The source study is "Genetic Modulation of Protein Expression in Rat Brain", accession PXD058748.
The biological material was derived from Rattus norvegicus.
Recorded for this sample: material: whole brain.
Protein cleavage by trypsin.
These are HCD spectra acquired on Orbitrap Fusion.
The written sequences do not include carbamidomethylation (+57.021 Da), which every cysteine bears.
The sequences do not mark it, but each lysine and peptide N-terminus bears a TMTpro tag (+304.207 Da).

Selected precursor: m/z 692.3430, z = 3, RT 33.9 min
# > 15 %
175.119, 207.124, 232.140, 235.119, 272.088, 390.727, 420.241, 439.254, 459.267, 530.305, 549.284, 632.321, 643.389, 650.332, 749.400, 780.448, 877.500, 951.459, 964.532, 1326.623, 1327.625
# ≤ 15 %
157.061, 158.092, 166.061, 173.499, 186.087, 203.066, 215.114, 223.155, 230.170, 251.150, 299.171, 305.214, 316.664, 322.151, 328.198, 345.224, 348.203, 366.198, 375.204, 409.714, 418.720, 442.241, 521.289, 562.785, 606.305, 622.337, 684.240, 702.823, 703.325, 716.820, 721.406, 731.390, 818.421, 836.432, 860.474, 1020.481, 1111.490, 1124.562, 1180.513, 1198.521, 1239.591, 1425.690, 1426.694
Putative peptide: DETVSDCSPHIANIGR
Est. probability: 99%
Modified residues: only the fixed ones
Calculated monoisotopic mass: 2074.0074 Da
Precursor error: -0.1 ppm
Bond coverage: 15 of 15
Protein: F-actin-capping protein subunit beta (Capzb, Q5XI32)
Location: 200-215
Taxon: Rattus norvegicus
Precursor neutral mass: 2074.007 Da
Residues whose order the peaks leave open: none
Ions assigned: 530.305 -> y(5)+ | 643.389 -> y(6)+ | 650.332 -> b(3)+ | 877.500 -> y(8)+ | 235.119 -> int. PH | 749.400 -> b(4)+ | 549.284 -> b(2)+ | 951.459 -> b(6)+ | 390.727 -> y(7)++ | 780.448 -> y(7)+ | 207.124 -> int. PH-CO | 420.241 -> b(1)+ | 632.321 -> b(3)-H2O+ | 439.254 -> y(8)++ | 175.119 -> y(1)+ | 459.267 -> y(4)+ | 232.140 -> y(2)+ | 1327.625 -> y(12)+ isotope | 1326.623 -> y(12)+ | 964.532 -> y(9)+ | 1124.562 -> y(10)+ | 223.155 -> int. HI-CO | 158.092 -> y(1)-NH3+ | 836.432 -> b(5)+ | 1198.521 -> b(8)+ | 251.150 -> int. HI | 716.820 -> b(10)++ | 721.406 -> a(4)+ | 345.224 -> y(3)+ | 203.066 -> int. SD | 348.203 -> int. PHI | 299.171 -> int. IAN | 1239.591 -> y(11)+ | 731.390 -> b(4)-H2O+ | 622.337 -> a(3)+ | 215.114 -> y(2)-NH3+ | 186.087 -> int. AN | 1180.513 -> b(8)-H2O+ | 1111.490 -> b(7)+ | 562.785 -> y(10)++ | 442.241 -> y(4)-NH3+ | 521.289 -> a(2)+ | 328.198 -> y(3)-NH3+ | 305.214 -> intact tag | 1426.694 -> y(13)+ isotope | 322.151 -> int. SPH | 818.421 -> b(5)-H2O+ | 1425.690 -> y(13)+ | 860.474 -> y(8)-NH3+